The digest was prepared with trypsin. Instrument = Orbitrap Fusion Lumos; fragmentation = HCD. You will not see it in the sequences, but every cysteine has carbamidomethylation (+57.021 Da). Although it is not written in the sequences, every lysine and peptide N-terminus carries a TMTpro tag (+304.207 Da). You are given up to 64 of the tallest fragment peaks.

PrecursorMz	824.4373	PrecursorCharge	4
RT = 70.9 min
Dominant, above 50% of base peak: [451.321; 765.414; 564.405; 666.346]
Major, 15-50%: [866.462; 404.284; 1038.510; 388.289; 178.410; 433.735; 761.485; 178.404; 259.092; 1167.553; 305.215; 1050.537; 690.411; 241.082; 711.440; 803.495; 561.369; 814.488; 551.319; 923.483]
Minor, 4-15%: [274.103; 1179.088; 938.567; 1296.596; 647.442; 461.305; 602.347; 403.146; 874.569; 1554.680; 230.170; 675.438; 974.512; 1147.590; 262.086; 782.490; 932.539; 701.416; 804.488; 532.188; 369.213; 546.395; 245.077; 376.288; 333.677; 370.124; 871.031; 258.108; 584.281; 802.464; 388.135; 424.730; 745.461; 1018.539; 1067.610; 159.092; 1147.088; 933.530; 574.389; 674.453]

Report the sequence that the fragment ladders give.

The precursor m/z of 824.4373 at charge 4+ translates to a neutral mass of 3293.720 Da.

The y ladder begins at 19.018 (water plus a proton) and is read from the C-terminus:
y1 451.321: +432.303 = K(+304.21)
y2 564.405: +113.084 = L/I
y3 711.440: +147.035 = M(+15.99)
y5 938.567: +227.127 = possibly A + R, or L/I + N, or Q + V (order not shown)
y6 1067.610: +129.043 = E
MH+ exceeds the last y ion by 2227.12, corresponding to unidentified residues

From a start of one proton (1.007), the b ions read from the N-terminal end:
b1 404.284: +403.277 = V with the terminal +304.21
b2 551.319: +147.035 = M(+15.99)
b3 666.346: +115.027 = D
b4 765.414: +99.068 = V
b5 866.462: +101.048 = T
b6 923.483: +57.021 = G
b7 1038.510: +115.027 = D
b8 1167.553: +129.043 = E
b9 1296.596: +129.043 = E
b11 1554.680: +258.084 = possibly E + E

The complement of y 1067.610 lies 673.44 from b 1554.680: unidentified residues

From these steps alone: VM[Oxidation]DVTGDEE<258.084><673.44>E<227.127>M[Oxidation]LK. Any L could be I.

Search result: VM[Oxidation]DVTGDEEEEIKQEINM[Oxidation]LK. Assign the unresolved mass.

Gap 258.084 -> EE (258.085)
Gap 673.44 -> IK[TMTpro]Q (673.445)
Gap 227.127 -> IN (227.127)
Peptide mass: 3293.719 Da (calculated).

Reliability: 0.99
Annotated peaks: 241.082: EE-H2O internal, 245.077: DE internal, 258.108: QE internal, 259.092: EE internal, 262.086: NM[Oxidation] internal, 274.103: TGD internal, 305.215: intact tag, 370.124: EEE-H2O internal, 376.288: a1, 388.135: EEE internal, 403.146: TGDE internal, 404.284: b1, 451.321: y1, 546.395: y2-H2O, 551.319: b2, 561.369: KQ internal, 564.405: y2, 602.347: b3-CH4SO, 647.442: y3-CH4SO, 666.346: b3, 674.453: IKQ internal, 675.438: EIK internal, 690.411: KQE internal, 701.416: b4-CH4SO, 711.440: y3, 761.485: y4-CH4SO, 765.414: b4, 782.490: y8-CH4SO^2, 802.464: b5-CH4SO, 803.495: EIKQ internal, 814.488: y8^2, 866.462: b5, 871.031: y9^2, 874.569: y5-CH4SO, 923.483: b6, 938.567: y5, 974.512: b7-CH4SO, 1038.510: b7, 1050.537: b13^2, 1067.610: y6, 1167.553: b8, 1179.088: b15^2, 1296.596: b9, 1554.680: b11